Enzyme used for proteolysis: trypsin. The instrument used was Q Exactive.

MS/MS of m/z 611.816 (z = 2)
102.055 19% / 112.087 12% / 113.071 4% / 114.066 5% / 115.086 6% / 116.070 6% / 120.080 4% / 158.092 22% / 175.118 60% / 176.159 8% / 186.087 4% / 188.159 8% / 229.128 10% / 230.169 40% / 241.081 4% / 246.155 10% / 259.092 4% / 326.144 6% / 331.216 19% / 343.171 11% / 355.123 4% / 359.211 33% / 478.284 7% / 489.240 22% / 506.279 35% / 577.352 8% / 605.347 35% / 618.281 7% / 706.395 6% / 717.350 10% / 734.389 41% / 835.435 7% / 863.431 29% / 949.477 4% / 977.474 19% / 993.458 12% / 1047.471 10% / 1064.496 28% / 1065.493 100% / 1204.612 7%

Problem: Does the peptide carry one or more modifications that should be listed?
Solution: Yes. To be listed: a TMT 6/10/11-plex tag on the N-terminus.

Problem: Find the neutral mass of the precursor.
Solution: By the relation M = (m/z − 1.00728) × 2, M is 1221.617 Da.

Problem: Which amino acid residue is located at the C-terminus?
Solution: Residue: arginine (R).

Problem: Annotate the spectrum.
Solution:
175.118  y1
246.155  y2
489.240  y4
618.281  y5
717.350  y6
359.211  b1
506.279  b2
605.347  b3
734.389  b4
863.431  b5
977.474  b6
158.092  y1-NH3
229.128  y2-NH3
343.171  y3-NH3
331.216  a1
478.284  a2
577.352  a3
706.395  a4
835.435  a5
949.477  a6
186.087  internal NA
241.081  internal EE-H2O
259.092  internal EE
102.055  imm. E
112.087  imm. R-NH3
120.080  imm. F
230.169  intact tag

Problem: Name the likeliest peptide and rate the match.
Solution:
#1 (+229.16)-EFVEENAR (0.99)

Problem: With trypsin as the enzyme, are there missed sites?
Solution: There are none.